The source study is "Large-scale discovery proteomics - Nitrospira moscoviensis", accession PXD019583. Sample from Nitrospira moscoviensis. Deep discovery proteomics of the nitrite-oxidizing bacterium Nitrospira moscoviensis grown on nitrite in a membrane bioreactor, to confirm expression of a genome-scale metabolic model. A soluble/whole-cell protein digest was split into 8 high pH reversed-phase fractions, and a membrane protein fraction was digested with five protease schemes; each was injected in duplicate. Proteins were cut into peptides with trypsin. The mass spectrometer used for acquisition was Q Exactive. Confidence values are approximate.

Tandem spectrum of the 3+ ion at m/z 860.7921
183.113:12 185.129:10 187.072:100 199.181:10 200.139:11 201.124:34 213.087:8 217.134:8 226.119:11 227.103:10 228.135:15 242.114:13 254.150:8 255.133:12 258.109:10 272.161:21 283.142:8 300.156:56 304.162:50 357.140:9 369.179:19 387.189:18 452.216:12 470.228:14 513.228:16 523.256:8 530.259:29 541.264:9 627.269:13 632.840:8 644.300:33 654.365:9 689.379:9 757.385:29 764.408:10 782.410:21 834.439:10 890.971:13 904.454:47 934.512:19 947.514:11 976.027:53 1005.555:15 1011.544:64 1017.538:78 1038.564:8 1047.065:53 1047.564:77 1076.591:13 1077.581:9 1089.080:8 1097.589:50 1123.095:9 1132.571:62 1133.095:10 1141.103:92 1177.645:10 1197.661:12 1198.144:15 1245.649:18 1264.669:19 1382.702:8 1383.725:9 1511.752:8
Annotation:
183.113,internal LS-H2O
185.129,internal AL
187.072,b2
200.139,internal IN-CO
201.124,internal LS
227.103,internal PE
228.135,internal IN
272.161,a3
300.156,b3
304.162,y2
369.179,b4-H2O
387.189,b4
470.228,b5-H2O
513.228,y4-NH3
530.259,y4
541.264,b6-H2O
627.269,y5-NH3
644.300,y5
757.385,y6
782.410,b15++
890.971,y14++
904.454,y7
947.514,y15++
976.027,y16++
1011.544,y17++
1017.538,y8
1047.065,y18++
1047.564,y18++ isotope
1089.080,y19-NH3++
1097.589,y19++
1132.571,y9
1141.103,y20++
1245.649,y10
1382.702,y11
1511.752,y12
Suggested sequence: DALSTAAGILREHIDIFINPEER
Assignment confidence: very strong
Next best: none close
Modifications: none
Molecular formula: C113H182N32O37
Theoretical neutral mass: 2579.3344 Da
Precursor mass error: +7.8 ppm
Explained intensity: 79%
Bond coverage: 18 of 22
Source protein: DNA-directed RNA polymerase subunit alpha (rpoA, A0A0K2G9L2)
Precursor neutral mass: 2579.354 Da
Order not shown by the fragments: D1-A2, L10-R11, P20-E21, E22-R23